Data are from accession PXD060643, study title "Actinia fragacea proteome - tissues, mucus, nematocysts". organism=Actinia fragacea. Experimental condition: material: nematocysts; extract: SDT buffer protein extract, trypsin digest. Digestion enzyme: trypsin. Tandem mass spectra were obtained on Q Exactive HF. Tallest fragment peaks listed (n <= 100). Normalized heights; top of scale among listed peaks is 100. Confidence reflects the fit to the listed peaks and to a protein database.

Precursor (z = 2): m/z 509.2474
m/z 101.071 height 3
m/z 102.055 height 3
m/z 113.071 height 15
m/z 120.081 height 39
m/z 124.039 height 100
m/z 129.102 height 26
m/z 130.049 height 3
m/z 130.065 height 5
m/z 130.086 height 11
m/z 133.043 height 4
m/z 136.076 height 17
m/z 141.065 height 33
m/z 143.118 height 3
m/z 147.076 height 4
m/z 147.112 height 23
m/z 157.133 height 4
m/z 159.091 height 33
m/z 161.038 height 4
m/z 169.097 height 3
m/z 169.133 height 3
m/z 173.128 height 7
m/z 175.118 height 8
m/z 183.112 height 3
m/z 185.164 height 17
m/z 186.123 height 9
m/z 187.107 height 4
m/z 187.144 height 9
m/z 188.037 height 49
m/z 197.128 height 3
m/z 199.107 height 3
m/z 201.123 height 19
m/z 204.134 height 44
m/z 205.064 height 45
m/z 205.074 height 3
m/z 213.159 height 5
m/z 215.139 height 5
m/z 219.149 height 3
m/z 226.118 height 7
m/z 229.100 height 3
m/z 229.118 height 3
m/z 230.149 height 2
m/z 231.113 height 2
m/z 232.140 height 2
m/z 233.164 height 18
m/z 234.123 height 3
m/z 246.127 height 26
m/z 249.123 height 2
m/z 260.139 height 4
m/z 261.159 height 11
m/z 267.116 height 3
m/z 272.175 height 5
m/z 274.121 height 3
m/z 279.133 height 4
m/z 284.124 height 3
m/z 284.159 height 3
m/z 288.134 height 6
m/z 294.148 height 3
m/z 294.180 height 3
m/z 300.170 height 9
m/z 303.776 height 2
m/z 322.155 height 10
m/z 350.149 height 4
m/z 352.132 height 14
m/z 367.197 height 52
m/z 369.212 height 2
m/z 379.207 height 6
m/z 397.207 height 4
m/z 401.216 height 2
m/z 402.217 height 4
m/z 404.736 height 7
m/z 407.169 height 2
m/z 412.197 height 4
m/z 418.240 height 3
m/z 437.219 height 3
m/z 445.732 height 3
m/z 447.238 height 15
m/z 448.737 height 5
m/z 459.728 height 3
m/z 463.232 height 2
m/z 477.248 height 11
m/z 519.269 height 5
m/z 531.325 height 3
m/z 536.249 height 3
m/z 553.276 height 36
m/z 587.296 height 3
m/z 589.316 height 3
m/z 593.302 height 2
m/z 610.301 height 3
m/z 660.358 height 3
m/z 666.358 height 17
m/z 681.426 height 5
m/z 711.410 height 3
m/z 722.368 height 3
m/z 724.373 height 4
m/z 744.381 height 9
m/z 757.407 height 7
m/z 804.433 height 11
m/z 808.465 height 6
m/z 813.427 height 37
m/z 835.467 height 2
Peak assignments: 147.112 is y1 +K | 204.134 is y2 +G | 367.197 is y3 +Y | 553.276 is y4 +W | 666.358 is y5 +L | 813.427 is y6 +F | 205.064 is b2 +GM(ox) | 352.132 is b3 +F | 129.102 is y1-H2O | 130.086 is y1-NH3 | 186.123 is y2-H2O | 187.107 is y2-NH3 | 536.249 is y4-NH3 | 141.065 is b2-CH4SO | 288.134 is b3-CH4SO | 401.216 is b4-CH4SO | 587.296 is b5-CH4SO | 477.248 is parent-CH4SO++ | 407.169 is internal WYG | 447.238 is internal FLW | 463.232 is internal LWY | 610.301 is internal FLWY | 120.081 is immonium F | 136.076 is immonium Y | 159.091 is immonium W
Peptide: GM(ox)FLWYGK - 0.99
Mods: oxidation on M2
Chemical formula: C50H68N10O11S
Theoretical neutral mass: 1016.4790 Da
Error: +1.2 ppm
Cleavages seen: 6 of 7
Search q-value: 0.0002
From protein: Adseverin-like (LOC116296709, A0A6P8I6H3)
Location: 572-579